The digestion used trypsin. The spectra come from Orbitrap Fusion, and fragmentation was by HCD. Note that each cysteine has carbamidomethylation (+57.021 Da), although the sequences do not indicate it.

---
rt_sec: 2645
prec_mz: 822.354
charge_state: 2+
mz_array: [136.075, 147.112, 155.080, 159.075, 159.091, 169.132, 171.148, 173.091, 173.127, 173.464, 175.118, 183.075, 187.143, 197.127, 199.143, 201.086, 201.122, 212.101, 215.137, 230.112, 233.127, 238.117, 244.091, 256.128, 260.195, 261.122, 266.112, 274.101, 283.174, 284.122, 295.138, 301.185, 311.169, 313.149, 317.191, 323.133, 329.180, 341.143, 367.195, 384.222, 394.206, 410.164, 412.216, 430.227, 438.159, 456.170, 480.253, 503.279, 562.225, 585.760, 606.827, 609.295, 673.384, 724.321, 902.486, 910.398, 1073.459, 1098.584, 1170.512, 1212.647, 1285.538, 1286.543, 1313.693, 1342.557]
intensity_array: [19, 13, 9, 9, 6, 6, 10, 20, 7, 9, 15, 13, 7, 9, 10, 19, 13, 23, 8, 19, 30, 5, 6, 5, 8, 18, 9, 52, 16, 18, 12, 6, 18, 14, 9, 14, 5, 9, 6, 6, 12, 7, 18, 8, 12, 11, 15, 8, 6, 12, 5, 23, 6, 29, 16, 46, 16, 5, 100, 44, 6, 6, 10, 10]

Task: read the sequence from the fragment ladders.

The neutral mass is 1642.693 Da for the 2+ precursor at m/z 822.354.

y ions in order from the C-terminus, measured from water plus a proton (19.018):
y1 175.118: +156.100 = R
y3 317.191: +142.073 = a gap consistent with A + A
y4 480.253: +163.062 = Y
y5 609.295: +129.042 = E
y6 724.321: +115.026 = D
y7 910.398: +186.077 = W
y8 1073.459: +163.061 = Y
y9 1170.512: +97.053 = P
y10 1285.538: +115.026 = D
y11 1342.557: +57.019 = G
Delta mass, final y ion to intact peptide (MH+): 301.14 = a stretch that the mass alone does not identify

From these steps alone: (301.14 Da)GDPYWDEY(142.073 Da)R.

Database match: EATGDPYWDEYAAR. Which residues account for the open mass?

- EAT: calculated 301.127, observed 301.14
- AA: calculated 142.074, observed 142.073
Its calculated mass is 1642.690 Da, and the precursor gives 1642.693.

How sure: very strong, 99%
Assigned peaks: y9 = 1170.512 | int(TGD) = 274.101 | y7 = 910.398 | int(PY-28) = 233.127 | y6 = 724.321 | int(ATG-18) = 212.101 | y5 = 609.295 | a2 = 173.091 | int(ATG) = 230.112 | b2 = 201.086 | imm(Y) = 136.075 | b3-18 = 284.122 | int(PY) = 261.122 | y8 = 1073.459 | y1 = 175.118 | y4 = 480.253 | b2-18 = 183.075 | y9(2+) = 585.760 | b5-18 = 456.170 | y11 = 1342.557 | y3 = 317.191 | b4-18 = 341.143 | int(TG) = 159.075 | y10+i = 1286.543 | y10 = 1285.538 | int(DPYW) = 562.225 | imm(W) = 159.091